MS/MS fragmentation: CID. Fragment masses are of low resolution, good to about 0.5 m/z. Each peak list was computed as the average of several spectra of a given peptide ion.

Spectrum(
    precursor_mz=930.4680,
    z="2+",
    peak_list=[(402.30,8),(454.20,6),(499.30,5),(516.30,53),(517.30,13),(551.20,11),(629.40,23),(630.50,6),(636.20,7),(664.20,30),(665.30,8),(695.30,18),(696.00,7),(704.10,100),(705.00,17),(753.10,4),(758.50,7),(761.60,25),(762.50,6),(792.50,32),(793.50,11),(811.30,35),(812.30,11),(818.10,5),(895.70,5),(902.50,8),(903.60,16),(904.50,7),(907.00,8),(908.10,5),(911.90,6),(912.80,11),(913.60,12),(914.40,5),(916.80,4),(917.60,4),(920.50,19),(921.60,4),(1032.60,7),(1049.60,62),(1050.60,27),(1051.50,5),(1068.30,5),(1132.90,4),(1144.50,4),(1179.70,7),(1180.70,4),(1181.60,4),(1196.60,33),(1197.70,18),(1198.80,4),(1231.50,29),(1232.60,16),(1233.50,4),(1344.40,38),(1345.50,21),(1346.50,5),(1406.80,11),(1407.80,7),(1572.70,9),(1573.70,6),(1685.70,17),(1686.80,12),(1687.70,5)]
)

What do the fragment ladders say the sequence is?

A neutral mass of 1858.921 Da follows from the precursor at m/z 930.4680 with charge 2+.

In the y series, reading runs from the C-terminus and begins at water plus a proton (19.018):
y? 402.30: +383.28 = a stretch of undetermined residues
y? 516.30: +114.00 = N
y? 629.40: +113.10 = L/I
y? 792.50: +163.10 = Y
y? 920.50: +128.00 = K/Q
y? 1049.60: +129.10 = E
y? 1196.60: +147.00 = F
y? 1406.80: +210.20 = a gap, perhaps L/I + P
From the last y ion to the whole peptide (MH+): 453.13 = a stretch of undetermined residues

The b ions, taken from the N-terminus, build up from a proton (1.007):
b? 454.20: +453.19 = a stretch of undetermined residues
b? 551.20: +97.00 = P
b? 664.20: +113.00 = L/I
b? 811.30: +147.10 = F
b? 1068.30: +257.00 = a gap, perhaps A + W, or E + K/Q, or R + T
b? 1231.50: +163.20 = Y
b? 1344.40: +112.90 = L/I
b? 1572.70: +228.30 = a gap, perhaps D + L/I, or E + V, or M + P, or N + N
b? 1685.70: +113.00 = L/I
Interval from the last b ion to the full peptide (MH+ less H2O): 156.22 = R

Between the cleavages of b 1572.70 and y 402.30, by the precursor mass: 114.06 = N

These steps get as far as {453.19}PLFE(K/Q)YLNNLR, leaving the gaps open. Each L may be isoleucine.

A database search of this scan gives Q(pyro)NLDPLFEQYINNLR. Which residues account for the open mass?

- Q(pyro)NLD: calculated 453.186, observed 453.19
Whole peptide: calculated 1858.921 Da, measured 1858.921.

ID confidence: 0.99
Peak annotations: y3 (402.30) | y4 (516.30) | y5 (629.40) | y6 (792.50) | y7 (920.50) | y8 (1049.60) | y9 (1196.60) | y11 (1406.80) | y11++ (704.10) | y12++ (761.60) | y13++ (818.10) | b4 (454.20) | b5 (551.20) | b6 (664.20) | b7 (811.30) | b9 (1068.30) | b10 (1231.50) | b11 (1344.40) | b13 (1572.70) | b14 (1685.70) | y4-NH3 (499.30) | y7-H2O (902.50) | y7-NH3 (903.60) | y8-NH3 (1032.60) | y9-NH3 (1179.70) | a6 (636.20) | y4 iso1 (517.30) | y5 iso1 (630.50) | b6 iso1 (665.30) | y6 iso1 (793.50) | b7 iso1 (812.30) | y7-NH3 iso1 (904.50) | y8 iso1 (1050.60) | y9-NH3 iso1 (1180.70) | y9 iso1 (1197.70) | b10 iso1 (1232.60) | b11 iso1 (1345.50) | y11 iso1 (1407.80) | b13 iso1 (1573.70) | b14 iso1 (1686.80)